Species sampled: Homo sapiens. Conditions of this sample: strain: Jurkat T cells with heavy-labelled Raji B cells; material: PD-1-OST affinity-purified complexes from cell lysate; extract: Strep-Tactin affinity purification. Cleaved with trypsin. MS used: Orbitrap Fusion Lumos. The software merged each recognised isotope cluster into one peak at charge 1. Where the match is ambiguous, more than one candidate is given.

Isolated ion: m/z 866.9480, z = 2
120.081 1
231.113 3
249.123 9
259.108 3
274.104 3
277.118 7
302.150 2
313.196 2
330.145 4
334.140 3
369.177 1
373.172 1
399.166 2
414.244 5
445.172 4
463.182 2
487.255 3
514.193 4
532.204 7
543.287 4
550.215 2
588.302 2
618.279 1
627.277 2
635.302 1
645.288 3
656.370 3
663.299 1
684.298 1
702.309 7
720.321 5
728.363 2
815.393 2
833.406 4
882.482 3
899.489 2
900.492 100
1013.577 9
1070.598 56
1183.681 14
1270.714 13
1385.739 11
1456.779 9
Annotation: y3 313.196, y4 414.244, y5 543.287, y6 656.370, y8 900.492, y9 1013.577, y10 1070.598, y11 1183.681, y12 1270.714, y13 1385.739, y14 1456.779, b2 277.118, b4 463.182, b5 550.215, b6 663.299, b7 720.321, b8 833.406, y8-H2O 882.482, b2-H2O 259.108, b3-H2O 330.145, b4-H2O 445.172, b5-H2O 532.204, b6-H2O 645.288, b7-H2O 702.309, b8-H2O 815.393, a2 249.123, a6 635.302, internal ADS 274.104, internal FAD 334.140, internal DSLG 373.172, internal PFLE 487.255, internal PFLET 588.302, imm(F) 120.081
Plausible peptides:
1. EFADSLGIPFLETSAK[+8.0142]	high, 99%
PTMs: a heavy SILAC label on K16; Intensity explained: 94%; Cleavages seen: 11 of 15; Measured neutral mass: 1731.881 Da; Stretches of unproven order: E1-F2, P9-F10, S14-K16